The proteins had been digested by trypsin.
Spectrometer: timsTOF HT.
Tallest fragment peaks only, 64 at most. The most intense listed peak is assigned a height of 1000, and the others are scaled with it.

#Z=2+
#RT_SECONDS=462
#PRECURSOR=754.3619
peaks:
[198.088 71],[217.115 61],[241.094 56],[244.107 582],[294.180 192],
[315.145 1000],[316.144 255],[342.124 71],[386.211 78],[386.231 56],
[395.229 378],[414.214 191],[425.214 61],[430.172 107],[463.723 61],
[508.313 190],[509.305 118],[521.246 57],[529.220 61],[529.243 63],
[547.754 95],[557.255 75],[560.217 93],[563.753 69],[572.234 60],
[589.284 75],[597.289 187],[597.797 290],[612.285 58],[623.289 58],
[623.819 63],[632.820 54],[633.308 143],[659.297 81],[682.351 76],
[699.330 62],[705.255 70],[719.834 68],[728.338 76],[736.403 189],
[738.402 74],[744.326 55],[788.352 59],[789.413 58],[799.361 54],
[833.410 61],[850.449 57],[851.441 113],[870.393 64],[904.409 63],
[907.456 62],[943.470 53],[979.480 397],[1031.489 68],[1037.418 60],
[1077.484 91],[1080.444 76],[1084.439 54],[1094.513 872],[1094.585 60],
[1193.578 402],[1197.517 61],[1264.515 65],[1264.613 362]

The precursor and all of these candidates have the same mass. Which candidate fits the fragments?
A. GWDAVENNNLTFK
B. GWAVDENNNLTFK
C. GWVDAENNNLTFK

Answer: B
b and y ions matched in the spectrum: 11 for A, 16 for B and 10 for C.

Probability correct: 0.99
Ions assigned: b2 (244.11), y2 (294.18), b3 (315.15), y3 (395.23), b4 (414.21), y4 (508.31), b5 (529.24), y9 2+ (547.75), y10 2+ (597.29), y11-H2O 2+ (623.82), y11 2+ (632.82), y6 (736.40), y7-NH3 (833.41), y7 (850.45), y8 (979.48), y9-NH3 (1077.48), y9 (1094.51), y10 (1193.58), b11-NH3 (1197.52), y11 (1264.61)